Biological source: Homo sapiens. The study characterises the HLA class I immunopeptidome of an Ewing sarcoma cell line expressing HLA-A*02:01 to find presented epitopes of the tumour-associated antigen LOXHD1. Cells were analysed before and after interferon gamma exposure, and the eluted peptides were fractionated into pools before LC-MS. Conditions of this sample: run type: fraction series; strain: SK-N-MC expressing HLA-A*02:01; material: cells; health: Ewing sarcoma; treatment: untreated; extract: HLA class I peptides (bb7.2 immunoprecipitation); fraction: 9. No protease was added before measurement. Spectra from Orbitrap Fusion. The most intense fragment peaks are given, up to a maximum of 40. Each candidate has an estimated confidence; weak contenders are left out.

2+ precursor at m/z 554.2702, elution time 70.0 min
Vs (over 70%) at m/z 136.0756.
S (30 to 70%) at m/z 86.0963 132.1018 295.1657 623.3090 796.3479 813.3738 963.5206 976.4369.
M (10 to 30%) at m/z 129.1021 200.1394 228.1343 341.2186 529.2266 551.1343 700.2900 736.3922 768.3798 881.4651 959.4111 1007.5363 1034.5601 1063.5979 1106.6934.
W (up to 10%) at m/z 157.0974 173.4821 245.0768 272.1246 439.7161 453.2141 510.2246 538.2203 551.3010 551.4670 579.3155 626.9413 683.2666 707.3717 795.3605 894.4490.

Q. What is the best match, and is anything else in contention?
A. GVDEQGNIYL
Certainty: 0.99

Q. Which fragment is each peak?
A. 86.0963 is imm L/I, 129.1021 is a(2), 132.1018 is y(1), 136.0756 is imm Y, 157.0974 is b(2), 200.1394 is internal-NI-CO, 228.1343 is internal-NI, 245.0768 is internal-DE, 272.1246 is b(3), 295.1657 is y(2), 529.2266 is b(5), 579.3155 is y(5), 683.2666 is b(7)-NH3, 700.2900 is b(7), 707.3717 is y(6), 795.3605 is b(8)-H2O, 796.3479 is b(8)-NH3, 813.3738 is b(8), 959.4111 is b(9)-NH3, 976.4369 is b(9)

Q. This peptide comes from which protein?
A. Myomesin-2 (MYOM2, P54296), residues 919 to 928.